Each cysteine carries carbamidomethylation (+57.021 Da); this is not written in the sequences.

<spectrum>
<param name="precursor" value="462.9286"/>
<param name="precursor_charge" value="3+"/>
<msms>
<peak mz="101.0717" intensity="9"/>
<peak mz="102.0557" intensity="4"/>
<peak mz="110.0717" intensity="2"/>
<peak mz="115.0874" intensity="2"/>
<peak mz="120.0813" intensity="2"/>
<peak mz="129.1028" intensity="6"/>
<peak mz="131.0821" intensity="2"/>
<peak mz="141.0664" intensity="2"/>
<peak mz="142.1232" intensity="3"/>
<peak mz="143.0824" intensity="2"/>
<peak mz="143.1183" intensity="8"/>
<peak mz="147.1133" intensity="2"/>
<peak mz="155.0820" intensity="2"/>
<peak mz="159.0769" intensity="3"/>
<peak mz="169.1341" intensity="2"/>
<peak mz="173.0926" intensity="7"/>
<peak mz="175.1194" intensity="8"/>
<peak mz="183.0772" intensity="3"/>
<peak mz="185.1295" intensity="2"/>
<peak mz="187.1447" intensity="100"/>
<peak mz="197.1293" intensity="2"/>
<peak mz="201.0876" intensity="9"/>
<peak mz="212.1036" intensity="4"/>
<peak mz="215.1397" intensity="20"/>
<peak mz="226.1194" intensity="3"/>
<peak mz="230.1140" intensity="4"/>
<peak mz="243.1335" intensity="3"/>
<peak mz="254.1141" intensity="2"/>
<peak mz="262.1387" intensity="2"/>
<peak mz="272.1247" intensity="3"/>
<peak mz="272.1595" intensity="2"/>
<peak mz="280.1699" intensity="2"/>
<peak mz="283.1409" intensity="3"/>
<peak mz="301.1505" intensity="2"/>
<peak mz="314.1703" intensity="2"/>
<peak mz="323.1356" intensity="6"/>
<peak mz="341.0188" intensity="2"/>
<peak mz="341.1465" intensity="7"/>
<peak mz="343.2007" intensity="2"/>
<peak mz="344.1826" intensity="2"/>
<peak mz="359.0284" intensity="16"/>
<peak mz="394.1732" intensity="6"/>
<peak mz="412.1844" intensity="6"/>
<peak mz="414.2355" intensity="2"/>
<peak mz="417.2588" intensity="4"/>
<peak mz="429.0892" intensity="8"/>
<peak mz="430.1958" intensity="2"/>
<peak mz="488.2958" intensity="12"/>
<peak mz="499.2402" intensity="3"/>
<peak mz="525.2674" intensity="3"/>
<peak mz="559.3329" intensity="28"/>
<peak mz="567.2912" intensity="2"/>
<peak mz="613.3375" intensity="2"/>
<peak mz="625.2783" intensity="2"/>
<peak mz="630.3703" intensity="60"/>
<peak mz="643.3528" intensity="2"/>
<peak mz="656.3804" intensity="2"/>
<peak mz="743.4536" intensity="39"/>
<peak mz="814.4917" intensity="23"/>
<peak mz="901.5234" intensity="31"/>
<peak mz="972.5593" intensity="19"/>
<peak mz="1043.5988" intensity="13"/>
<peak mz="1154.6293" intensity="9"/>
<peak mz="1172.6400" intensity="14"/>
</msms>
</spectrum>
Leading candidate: TLEAASALAAANKR
Reliability: 0.99
Could also be: none in contention
Modified residues: none; Monoisotopic mass: 1385.7627 Da; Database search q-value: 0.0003; Taxon: Enterobacter cloacae; Neutral mass: 1385.764 Da
Fragment annotation:
* 187.1447 = a2
* 630.3703 = y6
* 743.4536 = y7
* 901.5234 = y9
* 559.3329 = y5
* 814.4917 = y8
* 215.1397 = b2
* 972.5593 = y10
* 1172.6400 = y12
* 1043.5988 = y11
* 488.2958 = y4
* 1154.6293 = y12-H2O
* 201.0876 = int(EA)
* 175.1194 = y1
* 173.0926 = int(EA-CO)
* 212.1036 = int(AAS-H2O)
* 230.1140 = int(AAS)
* 417.2588 = y3
* 102.0557 = E immonium
* 272.1247 = int(EAA)
* 183.0772 = int(EA-H2O)
* 159.0769 = int(AS)
* 243.1335 = int(LE)
* 115.0874 = int(AA-CO)
* 254.1141 = int(EAA-H2O)
* 143.0824 = int(AA)
* 185.1295 = int(AL)
* 272.1595 = int(SAL)
* 613.3375 = y6-NH3
* 301.1505 = int(AASA)
* 343.2007 = int(ASAL)
* 131.0821 = int(AS-CO)
* 141.0664 = int(AS-H2O)
* 344.1826 = b3
* 280.1699 = y5^2
* 314.1703 = int(LEA)
* 197.1293 = b2-H2O

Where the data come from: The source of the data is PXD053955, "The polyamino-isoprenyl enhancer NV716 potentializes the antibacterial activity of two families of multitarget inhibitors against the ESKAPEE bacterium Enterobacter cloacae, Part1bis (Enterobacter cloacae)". Origin (species): Enterobacter cloacae. Sample conditions: strain: ATCC 23355; material: cell lysate; extract: streptavidin enrichment of click-labelled proteins. The digest was prepared with trypsin. For these measurements the instrument was Q Exactive Plus. Fragments with a clear isotope pattern were recalculated as singly charged ions.